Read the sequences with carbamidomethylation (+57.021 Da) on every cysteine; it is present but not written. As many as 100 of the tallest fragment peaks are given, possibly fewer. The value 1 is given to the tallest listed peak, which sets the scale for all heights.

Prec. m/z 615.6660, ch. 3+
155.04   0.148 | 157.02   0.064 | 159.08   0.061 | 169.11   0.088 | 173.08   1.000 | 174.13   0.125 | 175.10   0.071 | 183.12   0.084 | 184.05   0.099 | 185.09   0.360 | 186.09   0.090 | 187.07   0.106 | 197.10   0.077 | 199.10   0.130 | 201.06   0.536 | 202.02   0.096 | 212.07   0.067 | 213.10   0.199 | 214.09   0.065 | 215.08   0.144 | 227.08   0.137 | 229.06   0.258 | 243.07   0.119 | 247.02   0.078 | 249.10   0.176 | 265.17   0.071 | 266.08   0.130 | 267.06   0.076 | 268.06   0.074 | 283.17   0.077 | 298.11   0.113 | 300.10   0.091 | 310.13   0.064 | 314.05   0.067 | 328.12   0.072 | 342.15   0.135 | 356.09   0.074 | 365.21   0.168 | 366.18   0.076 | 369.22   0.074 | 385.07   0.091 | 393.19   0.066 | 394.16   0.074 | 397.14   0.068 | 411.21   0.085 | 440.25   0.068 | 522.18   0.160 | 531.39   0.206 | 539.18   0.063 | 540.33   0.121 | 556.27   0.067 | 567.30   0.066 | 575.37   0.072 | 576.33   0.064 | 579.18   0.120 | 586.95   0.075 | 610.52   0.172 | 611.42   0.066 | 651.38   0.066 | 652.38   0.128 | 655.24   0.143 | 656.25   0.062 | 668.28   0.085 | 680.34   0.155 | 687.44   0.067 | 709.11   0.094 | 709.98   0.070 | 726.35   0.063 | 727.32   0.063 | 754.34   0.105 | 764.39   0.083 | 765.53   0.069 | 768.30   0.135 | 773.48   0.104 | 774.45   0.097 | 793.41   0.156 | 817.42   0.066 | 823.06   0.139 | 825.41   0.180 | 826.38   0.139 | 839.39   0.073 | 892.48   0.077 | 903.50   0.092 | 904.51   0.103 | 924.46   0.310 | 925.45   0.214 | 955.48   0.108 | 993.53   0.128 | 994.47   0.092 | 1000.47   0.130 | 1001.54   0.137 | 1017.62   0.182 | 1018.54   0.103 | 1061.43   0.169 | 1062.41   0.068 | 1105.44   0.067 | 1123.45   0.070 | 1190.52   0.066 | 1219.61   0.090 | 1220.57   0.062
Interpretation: SLVEIIEHGLVDEQQK(+8)
Chance of being right: 99%
Modifications: a heavy SILAC label on K16 | Chemical formula: C74[13C]6H133N19[15N]2O28 | Calculated mass: 1843.9771 Da | Backbone bonds with an ion: 11 of 15 | Protein match: Splicing factor 3B subunit 1 (SF3B1, O75533) | Species: Homo sapiens | Observed mass: 1843.976 Da | Stretches of unproven order: S1-L2, E4-I5, I6-E7, G9-L10
Marked peaks: 155.04 [y1], 173.08 [a2], 183.12 [b2-H2O], 201.06 [b2], 265.17 [y2-H2O], 266.08 [y2-NH3], 283.17 [y2], 300.10 [b3], 393.19 [y3-H2O], 394.16 [y3-NH3], 411.21 [y3], 522.18 [y4-H2O or y9-H2O(2+)], 531.39 [y9(2+)], 540.33 [y4], 652.38 [y11(2+)], 655.24 [y5], 656.25 [y5+i], 709.11 [y12(2+) or b13-H2O(2+)], 754.34 [y6], 773.48 [y13(2+)], 823.06 [y14(2+)], 924.46 [y8], 925.45 [y8+i], 1061.43 [y9], 1062.41 [y9+i]

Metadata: Species of origin: Homo sapiens. Instrument | Orbitrap Fusion. Fragments were measured at unit resolution, so match them within 0.5 m/z.